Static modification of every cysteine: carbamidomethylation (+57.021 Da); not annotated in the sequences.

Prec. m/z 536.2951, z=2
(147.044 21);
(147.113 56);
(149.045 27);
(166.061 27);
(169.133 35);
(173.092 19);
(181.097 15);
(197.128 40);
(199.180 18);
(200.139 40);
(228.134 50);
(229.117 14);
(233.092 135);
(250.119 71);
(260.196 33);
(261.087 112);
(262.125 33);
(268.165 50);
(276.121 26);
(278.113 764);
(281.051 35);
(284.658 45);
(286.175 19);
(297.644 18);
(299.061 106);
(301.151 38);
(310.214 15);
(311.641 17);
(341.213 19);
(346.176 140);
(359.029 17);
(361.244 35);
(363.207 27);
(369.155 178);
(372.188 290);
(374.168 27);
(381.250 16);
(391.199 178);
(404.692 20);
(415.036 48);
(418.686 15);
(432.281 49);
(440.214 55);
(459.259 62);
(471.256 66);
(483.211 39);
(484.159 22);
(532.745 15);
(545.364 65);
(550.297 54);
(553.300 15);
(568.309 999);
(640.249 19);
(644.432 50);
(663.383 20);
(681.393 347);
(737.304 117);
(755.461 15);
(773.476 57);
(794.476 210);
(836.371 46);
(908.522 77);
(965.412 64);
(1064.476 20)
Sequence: YNILPVAD(-18.01)GK
ID confidence: probable
Chemical formula: C50H78N12O14 | Precursor mass error: -0.4 ppm | Intensity explained: 67% | Bonds covered: 8 of 9 | Source protein: Pregnancy zone protein (Pzp, Q61838) | Residues: 1348-1357 | Measured neutral mass: 1070.576 Da
Peaks accounted for: 147.113 [y1] | 169.133 [PV-CO internal] | 197.128 [PV internal] | 200.139 [NI-CO internal] | 228.134 [NI internal] | 250.119 [a2] | 261.087 [b2-NH3] | 268.165 [PVA internal] | 278.113 [b2] | 284.658 [y6++] | 301.151 [y3] | 310.214 [LPV internal] | 372.188 [y4] | 374.168 [b3-NH3] | 381.250 [LPVA internal] | 391.199 [b3] | 471.256 [y5] | 550.297 [y6-H2O] | 568.309 [y6] | 663.383 [y7-H2O] | 681.393 [y7] | 794.476 [y8] | 908.522 [y9]

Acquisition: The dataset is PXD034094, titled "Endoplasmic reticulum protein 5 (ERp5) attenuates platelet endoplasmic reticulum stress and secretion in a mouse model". This sample is of Mus musculus origin. The study asks how loss of the intracellular protein disulphide isomerase ERp5 (Pdia6) affects platelet ER stress and secretion, using mice with a platelet-specific ERp5 knockout (Pf4Cre+/ERp5fl/fl) and wild-type controls. Platelet lysates and thrombin-activated releasates were profiled by label-free proteomics. The sample: genotype: wild type; material: platelet releasate; treatment: thrombin 0.5 U/ml; time: 5 min; sex: male. Protease: trypsin. Peptides were fragmented with HCD and the spectra were recorded on Q Exactive HF.